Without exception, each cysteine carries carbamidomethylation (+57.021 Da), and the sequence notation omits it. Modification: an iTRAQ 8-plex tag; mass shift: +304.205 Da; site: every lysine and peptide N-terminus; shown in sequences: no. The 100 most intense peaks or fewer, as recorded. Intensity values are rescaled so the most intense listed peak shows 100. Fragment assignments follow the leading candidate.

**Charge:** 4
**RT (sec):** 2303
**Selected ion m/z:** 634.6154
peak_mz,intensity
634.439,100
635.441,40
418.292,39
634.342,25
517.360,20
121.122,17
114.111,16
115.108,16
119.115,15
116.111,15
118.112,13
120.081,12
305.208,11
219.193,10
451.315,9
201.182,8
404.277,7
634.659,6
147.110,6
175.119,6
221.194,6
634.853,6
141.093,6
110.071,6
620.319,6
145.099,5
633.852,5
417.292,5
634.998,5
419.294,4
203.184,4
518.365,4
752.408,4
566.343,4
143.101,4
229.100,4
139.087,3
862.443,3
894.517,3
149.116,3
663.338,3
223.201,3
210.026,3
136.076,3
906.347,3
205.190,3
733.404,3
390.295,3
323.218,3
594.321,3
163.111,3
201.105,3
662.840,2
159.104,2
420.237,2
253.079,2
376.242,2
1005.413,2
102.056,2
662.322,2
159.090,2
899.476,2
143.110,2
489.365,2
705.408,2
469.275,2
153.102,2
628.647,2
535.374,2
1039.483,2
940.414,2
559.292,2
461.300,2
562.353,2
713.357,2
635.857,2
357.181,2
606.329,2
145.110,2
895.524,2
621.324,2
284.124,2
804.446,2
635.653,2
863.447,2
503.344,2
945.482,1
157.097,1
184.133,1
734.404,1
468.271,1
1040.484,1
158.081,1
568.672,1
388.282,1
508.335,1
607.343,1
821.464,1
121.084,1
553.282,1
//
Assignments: 102.056 = imm(E), 114.111 = reporter ion, 115.108 = reporter ion, 116.111 = reporter ion, 118.112 = reporter ion, 119.115 = reporter ion, 121.122 = reporter ion, 305.208 = whole tag, 420.237 = b1, 451.315 = y1, 508.335 = y2, 620.319 = b3, 621.324 = b3 13C, 705.408 = a4, 733.404 = b4, 734.404 = b4 13C, 821.464 = b9++, 862.443 = b5, 863.447 = b5 13C, 894.517 = y6, 895.524 = y6 13C
Possible peptides:
1. DAELEFSIKPSTTGK, probability 0.90
Calculated mass: 2534.4360 Da | Error: -1.4 ppm | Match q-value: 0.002 | Neutral mass: 2534.432 Da

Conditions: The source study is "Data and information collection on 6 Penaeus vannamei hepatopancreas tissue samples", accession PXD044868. Sample species: Penaeus vannamei. Digestion protease: trypsin. For these measurements the instrument was Q Exactive HF.